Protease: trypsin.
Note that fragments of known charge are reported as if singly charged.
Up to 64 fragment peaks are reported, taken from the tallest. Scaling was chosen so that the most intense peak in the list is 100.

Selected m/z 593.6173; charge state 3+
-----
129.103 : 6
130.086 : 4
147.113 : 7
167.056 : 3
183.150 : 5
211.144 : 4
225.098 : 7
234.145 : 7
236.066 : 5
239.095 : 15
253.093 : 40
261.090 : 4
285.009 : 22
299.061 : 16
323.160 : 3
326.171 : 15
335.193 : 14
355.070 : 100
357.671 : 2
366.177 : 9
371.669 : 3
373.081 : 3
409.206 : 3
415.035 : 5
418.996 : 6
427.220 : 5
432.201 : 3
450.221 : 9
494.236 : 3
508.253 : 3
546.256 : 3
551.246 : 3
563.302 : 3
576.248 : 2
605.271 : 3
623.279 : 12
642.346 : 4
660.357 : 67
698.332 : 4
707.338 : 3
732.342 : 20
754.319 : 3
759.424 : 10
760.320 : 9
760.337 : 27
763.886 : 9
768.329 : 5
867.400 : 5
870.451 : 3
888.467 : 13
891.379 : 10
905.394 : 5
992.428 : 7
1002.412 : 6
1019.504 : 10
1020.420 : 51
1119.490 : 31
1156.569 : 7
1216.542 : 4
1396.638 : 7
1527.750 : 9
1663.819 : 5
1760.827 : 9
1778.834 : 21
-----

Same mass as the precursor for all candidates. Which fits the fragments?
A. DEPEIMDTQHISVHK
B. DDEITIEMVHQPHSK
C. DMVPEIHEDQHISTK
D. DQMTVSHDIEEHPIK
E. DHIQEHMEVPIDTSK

Choice E, DHIQEHMEVPIDTSK. Per candidate, the matched b and y ions number 2 for A, 3 for B, 3 for C, 3 for D and 22 for E.

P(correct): 99%
Ions assigned:
m/z 660.36: y6
m/z 1020.42: b8
m/z 253.09: b2
m/z 1119.49: b9
m/z 760.34: b6
m/z 1778.83: prec
m/z 732.34: a6
m/z 326.17: internal-EVP
m/z 335.19: y3
m/z 888.47: y8
m/z 623.28: b5
m/z 759.42: y7
m/z 1019.50: y9
m/z 891.38: b7
m/z 450.22: y4
m/z 366.18: b3
m/z 763.89: y13^2
m/z 234.15: y2
m/z 1396.64: y12-NH3
m/z 225.10: a2
m/z 1156.57: y10
m/z 992.43: a8
m/z 147.11: y1
m/z 1002.41: b8-H2O
m/z 129.10: y1-H2O
m/z 427.22: internal-PIDT
m/z 1663.82: y14
m/z 183.15: internal-PI-CO
m/z 642.35: y6-H2O
m/z 211.14: internal-PI
m/z 1216.54: b10
m/z 130.09: y1-NH3
m/z 698.33: y12-H2O^2
m/z 261.09: internal-ME
m/z 508.25: internal-HIQE
m/z 563.30: y5
m/z 494.24: b4
m/z 551.25: b9-H2O^2
m/z 605.27: b5-H2O
m/z 707.34: y12^2
m/z 870.45: y8-H2O
m/z 371.67: b6-H2O^2